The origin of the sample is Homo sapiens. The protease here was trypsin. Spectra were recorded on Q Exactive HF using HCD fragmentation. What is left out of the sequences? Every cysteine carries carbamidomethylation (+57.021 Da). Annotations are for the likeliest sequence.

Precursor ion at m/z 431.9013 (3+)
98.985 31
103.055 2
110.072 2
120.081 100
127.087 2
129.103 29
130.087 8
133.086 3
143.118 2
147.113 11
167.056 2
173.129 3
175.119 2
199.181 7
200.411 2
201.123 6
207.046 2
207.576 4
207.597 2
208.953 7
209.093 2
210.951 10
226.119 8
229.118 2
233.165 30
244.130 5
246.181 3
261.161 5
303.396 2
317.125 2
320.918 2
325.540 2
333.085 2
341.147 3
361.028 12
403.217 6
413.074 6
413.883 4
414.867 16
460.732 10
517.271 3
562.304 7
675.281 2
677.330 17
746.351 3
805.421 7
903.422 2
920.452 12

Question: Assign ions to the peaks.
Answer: y1 +K 147.113, y2 +V 246.181, y3(2+) +V 173.129, y5 +GC 562.304, y6 +N[Deamidated] 677.330, y7 +K 805.421, y7(2+) 403.217, y8 +D 920.452, y8(2+) 460.732, y9(2+) +I 517.271, b2 +FL 261.161, y1-H2O 129.103, y1-NH3 130.087, y8-NH3 903.422, a2 233.165, int ID-CO 201.123, int ID 229.118, int DK 244.130, int N[Deamidated]GC 333.085, imm(F) 120.081

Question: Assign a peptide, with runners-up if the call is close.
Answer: FLIDKN[Deamidated]GCVVK, probability 99%

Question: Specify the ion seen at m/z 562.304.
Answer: At m/z 562.304: y5, corresponding to the last 5 residues (GCVVK), charge 1+.

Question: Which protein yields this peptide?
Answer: Phospholipid hydroperoxide glutathione peroxidase GPX4 (GPX4, P36969), residues 168 to 178.